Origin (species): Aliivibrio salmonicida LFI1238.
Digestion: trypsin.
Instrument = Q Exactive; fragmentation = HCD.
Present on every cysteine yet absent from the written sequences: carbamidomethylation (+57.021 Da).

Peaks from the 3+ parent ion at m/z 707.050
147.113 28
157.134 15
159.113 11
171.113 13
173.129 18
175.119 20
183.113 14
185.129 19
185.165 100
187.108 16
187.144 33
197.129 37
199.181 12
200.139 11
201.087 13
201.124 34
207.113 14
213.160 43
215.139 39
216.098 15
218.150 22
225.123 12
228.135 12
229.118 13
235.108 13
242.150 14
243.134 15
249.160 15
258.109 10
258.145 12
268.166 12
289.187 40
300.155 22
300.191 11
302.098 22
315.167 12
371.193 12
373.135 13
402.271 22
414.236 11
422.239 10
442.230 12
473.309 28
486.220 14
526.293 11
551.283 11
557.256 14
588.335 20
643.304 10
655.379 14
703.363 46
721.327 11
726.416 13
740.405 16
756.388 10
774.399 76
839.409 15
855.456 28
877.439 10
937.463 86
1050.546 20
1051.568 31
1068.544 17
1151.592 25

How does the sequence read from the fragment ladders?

Charge 3+ and m/z 707.050 put the neutral mass of the precursor at 2118.128 Da.

Here is the y series, read from the C-terminus and starting from water plus a proton (19.018):
y1 147.113: +128.095 = K
y2 218.150: +71.037 = A
y3 289.187: +71.037 = A
y4 402.271: +113.084 = L/I
y5 473.309: +71.038 = A
y6 588.335: +115.026 = D
y7 703.363: +115.028 = D
y8 774.399: +71.036 = A
y9 937.463: +163.064 = Y
y10 1050.546: +113.083 = L/I
y11 1151.592: +101.046 = T
Last y ion to MH+: 967.54 = a gap (residues unknown)

Take a proton (1.007) as the start and read the b series from the N-terminus:
b2 213.160: +212.153 = possibly L/I + V
b? 414.236: +201.076 = possibly N + S
b? 655.379: +241.143 = possibly L/I + Q
b? 726.416: +71.037 = A
b? 855.456: +129.040 = E

The complement of y 1151.592 lies 113.09 from b 855.456: L/I

That gives <212.153><201.076><241.143>AELTLYADDALAAK; these steps do not settle the rest. L = Leu or Ile.

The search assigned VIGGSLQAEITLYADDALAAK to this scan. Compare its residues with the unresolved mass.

212.153 = VI (calculated 212.152)
201.076 = GGS (calculated 201.075)
241.143 = LQ (calculated 241.143)
Total: 2118.121 Da calculated, 2118.128 Da from the precursor.

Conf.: firm, 99%
What each peak is: 147.11 = y1+ +K, 218.15 = y2+ +A, 289.19 = y3+ +A, 402.27 = y4+ +L, 473.31 = y5+ +A, 588.34 = y6+ +D, 703.36 = y7+ +D, 774.40 = y8+ +A, 937.46 = y9+ +Y, 1050.55 = y10+ +L, 1151.59 = y11+ +T, 213.16 = b2+ +VI, 414.24 = b5+ +GGS, 655.38 = b7+ +LQ, 726.42 = b8+ +A, 855.46 = b9+ +E, 200.14 = y2-H2O+, 201.12 = y2-NH3+, 756.39 = y8-H2O+, 185.17 = a2+, 157.13 = internal AL-CO, 171.11 = internal IG, 185.13 = internal AL, 187.14 = internal IT-CO, 197.13 = internal IT-H2O, 201.09 = internal AE, 207.11 = internal YA-CO, 215.14 = internal IT, 225.12 = internal EI-H2O, 228.14 = internal IGG, 235.11 = internal YA, 242.15 = internal LQ, 243.13 = internal EI, 258.15 = internal GSL, 300.16 = internal DAL, 302.10 = internal ADD, 315.17 = internal IGGS, 371.19 = internal DALA, 373.14 = internal ADDA, 442.23 = internal LQAE